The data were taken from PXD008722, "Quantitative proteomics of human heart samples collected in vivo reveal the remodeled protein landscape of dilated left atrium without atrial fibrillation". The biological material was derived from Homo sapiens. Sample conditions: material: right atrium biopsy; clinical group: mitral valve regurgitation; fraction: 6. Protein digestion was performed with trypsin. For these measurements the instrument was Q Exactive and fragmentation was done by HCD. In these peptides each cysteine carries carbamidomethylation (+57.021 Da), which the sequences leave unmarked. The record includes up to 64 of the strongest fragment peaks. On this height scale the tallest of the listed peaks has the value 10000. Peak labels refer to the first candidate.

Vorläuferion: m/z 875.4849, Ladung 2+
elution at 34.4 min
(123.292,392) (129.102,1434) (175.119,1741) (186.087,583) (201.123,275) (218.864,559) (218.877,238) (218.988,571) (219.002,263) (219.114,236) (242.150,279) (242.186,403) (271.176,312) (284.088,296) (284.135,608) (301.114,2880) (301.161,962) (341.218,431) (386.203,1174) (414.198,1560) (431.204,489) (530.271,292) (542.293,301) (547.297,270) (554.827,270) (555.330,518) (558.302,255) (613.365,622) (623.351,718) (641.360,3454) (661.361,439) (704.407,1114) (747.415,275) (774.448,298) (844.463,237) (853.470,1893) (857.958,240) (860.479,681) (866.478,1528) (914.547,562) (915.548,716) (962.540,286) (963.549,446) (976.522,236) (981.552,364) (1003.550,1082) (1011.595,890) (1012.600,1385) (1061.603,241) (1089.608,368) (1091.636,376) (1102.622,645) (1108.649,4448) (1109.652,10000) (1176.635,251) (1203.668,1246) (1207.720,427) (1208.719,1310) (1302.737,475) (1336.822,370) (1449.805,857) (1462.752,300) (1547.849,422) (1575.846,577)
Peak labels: y_1 +R 175.119; y_7 661.361; y_8 +I 774.448; y_10 +QT 1003.550; y_11 +V 1102.622; y_12 +T 1203.668; y_13 +V 1302.737; y_14 +F 1449.805; b_3 +SGR 301.161; b_5 +FV 547.297; b_7 +TV 747.415; b_9 +QT 976.522; b_10 +I 1089.608; b_11 +S 1176.635; b_15 1462.752; b_16 +L 1575.846; y_2-NH3 271.176; b_3-NH3 284.135; b_4-NH3 431.204; b_5-NH3 530.271; a_10 1061.603; a_16 1547.849; precursor-H2O^2 866.478; int. GAL 242.150
Best hit: SGRFVTVQTISGTGALR
How sure: near certain, 99%
Mods: none | Error: +1.1 ppm | Explained intensity: 25% | Cleavages seen: 10 of 16 | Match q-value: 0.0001 | Protein's organism: Homo sapiens | Precursor neutral mass: 1748.955 Da
Probably mixed in: GQDIKVPPPLPQFGKK (2+), giving b_2 186.087; b_3 301.114; b_4 414.198; b_5 542.293; b_6 641.360; y_6 704.407; y_8 914.547; y_9 1011.595; y_10 1108.649; y_11 1207.720